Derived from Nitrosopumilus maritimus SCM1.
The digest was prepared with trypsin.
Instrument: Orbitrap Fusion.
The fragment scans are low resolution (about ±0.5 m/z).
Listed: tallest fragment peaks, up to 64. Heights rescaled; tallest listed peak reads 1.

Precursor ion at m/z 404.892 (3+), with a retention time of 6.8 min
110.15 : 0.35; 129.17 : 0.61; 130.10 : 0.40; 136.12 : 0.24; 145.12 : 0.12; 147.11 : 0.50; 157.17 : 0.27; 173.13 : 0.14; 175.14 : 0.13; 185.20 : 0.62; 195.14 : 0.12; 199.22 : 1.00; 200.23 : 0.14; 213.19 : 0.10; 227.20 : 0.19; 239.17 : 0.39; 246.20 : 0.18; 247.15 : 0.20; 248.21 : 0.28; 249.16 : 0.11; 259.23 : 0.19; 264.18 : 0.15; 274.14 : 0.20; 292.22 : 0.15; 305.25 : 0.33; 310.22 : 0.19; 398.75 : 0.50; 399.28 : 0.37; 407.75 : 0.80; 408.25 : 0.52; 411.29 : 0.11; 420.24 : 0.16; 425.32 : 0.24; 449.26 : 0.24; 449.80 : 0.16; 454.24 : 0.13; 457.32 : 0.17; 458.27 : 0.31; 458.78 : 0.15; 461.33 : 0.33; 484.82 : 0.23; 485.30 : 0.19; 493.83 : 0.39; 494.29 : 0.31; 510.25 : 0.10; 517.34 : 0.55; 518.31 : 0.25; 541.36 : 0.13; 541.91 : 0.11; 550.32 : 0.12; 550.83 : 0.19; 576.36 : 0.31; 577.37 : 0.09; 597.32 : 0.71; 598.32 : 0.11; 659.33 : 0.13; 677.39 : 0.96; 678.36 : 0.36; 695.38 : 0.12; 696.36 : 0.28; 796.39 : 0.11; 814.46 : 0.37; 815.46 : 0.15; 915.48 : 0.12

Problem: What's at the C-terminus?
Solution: Lysine (K)

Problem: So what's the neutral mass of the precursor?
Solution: In daltons, 1211.654, from (m/z − 1.00728) × 3.

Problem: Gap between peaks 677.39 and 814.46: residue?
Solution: Spacing 137.07 -> histidine (H), residue mass 137.06.

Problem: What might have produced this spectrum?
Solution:
- LLATHTDGVGTK [99%]

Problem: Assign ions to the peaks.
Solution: {"y1 +K": 147.11, "y2 +T": 248.21, "y3 +G": 305.25, "y5 +GV": 461.33, "y6 +D": 576.36, "y7 +T": 677.39, "y8 +H": 814.46, "y8++": 407.75, "y9 +T": 915.48, "y9++": 458.27, "y10++ +A": 493.83, "y11++ +L": 550.32, "b2 +LL": 227.20, "y1-H2O": 129.17, "y8-H2O": 796.39, "b6-H2O++": 310.22, "a2": 199.22, "Imm-H": 110.15, "y6 isotope": 577.37, "y7 isotope": 678.36, "y8 isotope": 815.46}

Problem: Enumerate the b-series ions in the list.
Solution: b2.